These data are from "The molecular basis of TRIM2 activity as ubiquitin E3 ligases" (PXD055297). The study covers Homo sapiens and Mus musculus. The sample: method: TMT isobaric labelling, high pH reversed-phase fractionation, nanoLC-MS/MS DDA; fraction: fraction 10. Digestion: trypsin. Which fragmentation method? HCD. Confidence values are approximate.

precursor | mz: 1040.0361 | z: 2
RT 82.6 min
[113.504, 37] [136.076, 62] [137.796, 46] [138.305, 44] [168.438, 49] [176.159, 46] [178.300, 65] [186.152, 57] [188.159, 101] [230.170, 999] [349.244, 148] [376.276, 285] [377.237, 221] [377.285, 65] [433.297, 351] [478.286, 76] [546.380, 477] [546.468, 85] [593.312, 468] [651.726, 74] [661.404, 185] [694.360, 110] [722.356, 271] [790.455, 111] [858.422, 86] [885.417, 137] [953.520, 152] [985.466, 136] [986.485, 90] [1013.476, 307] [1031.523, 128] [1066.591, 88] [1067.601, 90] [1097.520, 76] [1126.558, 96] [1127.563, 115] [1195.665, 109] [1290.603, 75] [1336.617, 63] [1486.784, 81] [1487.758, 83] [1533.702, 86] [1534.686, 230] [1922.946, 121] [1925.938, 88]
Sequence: [TMT6plex]-FTDEYQLYEDIGK[TMT6plex], secure
Modified residues: a TMT 6/10/11-plex tag on the N-terminus and a TMT 6/10/11-plex tag on K13
Monoisotopic mass: 2078.0614 Da
Measured neutral mass: 2078.058 Da
Order not shown by the fragments: none
Ion assignments:
ion	m/z
imm. Y	136.076
cleaved tag	230.170
a1	349.244
y1	376.276
b1	377.237
y2	433.297
b2	478.286
y3	546.380
b3	593.312
y4	661.404
a4	694.360
b4	722.356
y5	790.455
b5	885.417
y6	953.520
b6	1013.476
prec-NH3²⁺	1031.523
y7	1066.591
y7 iso1	1067.601
b7	1126.558
b7 iso1	1127.563
y10	1486.784
b10	1533.702